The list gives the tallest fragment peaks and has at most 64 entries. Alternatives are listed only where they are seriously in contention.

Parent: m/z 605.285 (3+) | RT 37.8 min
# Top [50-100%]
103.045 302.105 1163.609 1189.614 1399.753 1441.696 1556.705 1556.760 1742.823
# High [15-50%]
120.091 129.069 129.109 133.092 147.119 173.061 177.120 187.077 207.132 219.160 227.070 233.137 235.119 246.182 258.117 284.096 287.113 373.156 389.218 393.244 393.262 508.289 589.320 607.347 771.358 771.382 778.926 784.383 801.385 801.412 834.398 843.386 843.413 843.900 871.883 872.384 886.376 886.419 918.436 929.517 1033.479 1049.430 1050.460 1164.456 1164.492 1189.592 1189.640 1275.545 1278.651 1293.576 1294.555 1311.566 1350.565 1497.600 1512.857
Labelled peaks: y2 (246.182), y3 (393.244), y4 (508.289), y5 (607.347), y10 (1163.609), y11 (1278.651), y12 (1441.696), y13 (1556.705), y14^2 (843.386), y15 (1742.823), y15^2 (871.883), b2 (129.069), b3 (258.117), y5-18 (589.320), y14-18^2 (834.398), y14^2+i (843.900), y15^2+i (872.384)
Interpretation: AGEDYDGDRDLVDFVK
Confidence: 0.90
Next best: none close
Theoretical neutral mass: 1812.8166 Da
Explained intensity: 33%

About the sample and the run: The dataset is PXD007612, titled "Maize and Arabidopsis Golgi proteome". Organisms in this study: Arabidopsis thaliana and Zea mays. Sucrose-gradient flotation centrifugation of membranes, optional free-flow electrophoresis fractionation, acetone precipitation, overnight trypsin digestion; nanoLC on C18 ChromXP trap and analytical columns (120 min) coupled to a TripleTOF 5600 plus. Digestion: trypsin. Instrument: TripleTOF 5600.